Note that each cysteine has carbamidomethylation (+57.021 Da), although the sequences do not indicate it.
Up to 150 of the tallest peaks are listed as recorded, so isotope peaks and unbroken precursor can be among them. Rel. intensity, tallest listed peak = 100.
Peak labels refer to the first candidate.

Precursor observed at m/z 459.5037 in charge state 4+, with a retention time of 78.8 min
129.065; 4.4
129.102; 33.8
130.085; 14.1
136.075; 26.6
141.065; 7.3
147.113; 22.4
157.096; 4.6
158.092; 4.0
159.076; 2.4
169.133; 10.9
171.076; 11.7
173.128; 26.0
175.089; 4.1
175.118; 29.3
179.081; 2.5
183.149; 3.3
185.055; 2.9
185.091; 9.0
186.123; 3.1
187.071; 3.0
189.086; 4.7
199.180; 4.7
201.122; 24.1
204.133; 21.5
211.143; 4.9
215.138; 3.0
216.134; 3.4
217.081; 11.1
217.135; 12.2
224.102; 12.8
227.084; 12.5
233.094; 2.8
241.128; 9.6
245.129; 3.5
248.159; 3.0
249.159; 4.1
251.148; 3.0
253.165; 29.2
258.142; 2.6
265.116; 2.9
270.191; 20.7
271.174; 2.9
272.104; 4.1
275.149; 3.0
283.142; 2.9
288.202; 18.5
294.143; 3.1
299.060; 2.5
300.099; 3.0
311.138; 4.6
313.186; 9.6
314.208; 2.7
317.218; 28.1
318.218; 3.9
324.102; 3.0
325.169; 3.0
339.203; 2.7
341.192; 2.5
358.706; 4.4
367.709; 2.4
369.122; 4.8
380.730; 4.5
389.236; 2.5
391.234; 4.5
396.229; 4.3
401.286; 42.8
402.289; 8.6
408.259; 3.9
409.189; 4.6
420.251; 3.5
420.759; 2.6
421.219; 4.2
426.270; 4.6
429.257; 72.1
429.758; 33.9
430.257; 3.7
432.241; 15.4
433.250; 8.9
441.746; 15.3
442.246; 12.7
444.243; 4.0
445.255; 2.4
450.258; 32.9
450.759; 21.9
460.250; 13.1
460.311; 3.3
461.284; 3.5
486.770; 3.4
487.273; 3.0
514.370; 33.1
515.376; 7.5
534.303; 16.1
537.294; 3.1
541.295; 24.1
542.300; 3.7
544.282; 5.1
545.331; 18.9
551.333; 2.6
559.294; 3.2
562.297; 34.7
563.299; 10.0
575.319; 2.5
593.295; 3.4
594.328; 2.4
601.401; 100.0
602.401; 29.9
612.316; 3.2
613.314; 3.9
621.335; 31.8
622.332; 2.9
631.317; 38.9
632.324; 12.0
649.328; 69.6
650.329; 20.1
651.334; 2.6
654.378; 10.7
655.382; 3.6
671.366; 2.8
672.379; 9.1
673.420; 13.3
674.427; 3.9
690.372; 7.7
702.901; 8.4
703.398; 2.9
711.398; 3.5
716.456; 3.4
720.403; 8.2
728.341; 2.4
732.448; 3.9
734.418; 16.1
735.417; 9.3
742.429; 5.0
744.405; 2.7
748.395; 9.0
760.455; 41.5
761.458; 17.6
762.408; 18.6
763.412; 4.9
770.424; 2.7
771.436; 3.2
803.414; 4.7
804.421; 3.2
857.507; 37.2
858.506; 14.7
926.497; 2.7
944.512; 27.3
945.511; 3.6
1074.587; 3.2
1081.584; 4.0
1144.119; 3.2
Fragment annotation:
147.113,y1 +K
204.133,y2 +G
317.218,y3 +L
432.241,y4 +D
545.331,y5 +L
673.420,y6 +K
760.455,y7 +S
380.730,y7++
857.507,y8 +P
429.257,y8++
486.770,y9++ +D
537.294,y10++ +T
396.229,y11+++ +L
270.191,b2 +IR
433.250,b3 +Y
562.297,b4 +E
649.328,b5 +S
325.169,b5++
762.408,b6 +L
129.102,y1-H2O
130.085,y1-NH3
186.123,y2-H2O
420.251,y8-H2O++
253.165,b2-NH3
544.282,b4-H2O
631.317,b5-H2O
744.405,b6-H2O
534.303,a4
621.335,a5
734.418,a6
157.096,PS-CO internal
173.128,SL-CO internal
185.091,PS internal
189.086,ES-CO internal
201.122,SL internal
215.138,LT internal
216.134,SK internal
217.081,ES internal
313.186,PSK internal
426.270,PSKL internal
444.243,SKLD internal
541.295,PSKLD internal
654.378,PSKLDL internal
136.075,immonium Y
318.218,y3 isotope
429.758,y8++ isotope
430.257,y8++ 2nd isotope
487.273,y9++ isotope
542.300,PSKLD internal isotope
563.299,b4 isotope
622.332,a5 isotope
632.324,b5-H2O isotope
650.329,b5 isotope
651.334,b5 2nd isotope
655.382,PSKLDL internal isotope
674.427,y6 isotope
735.417,a6 isotope
761.458,y7 isotope
763.412,b6 isotope
858.506,y8 isotope
Candidates, best first:
#1 IRYESLTDPSKLDLGK, probability 0.99
Modifications: none | Theoretical neutral mass: 1833.9836 Da | Precursor error: +1.1 ppm | Matched intensity: 57% | Bonds covered: 14 of 15

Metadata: The biological source of the sample is Mytilus edulis. The sample: material: digestive gland mitochondria; extract: phosphoprotein enrichment; treatment: normoxic control. Digestion of the proteins employed trypsin. Analysis was carried out on Q Exactive.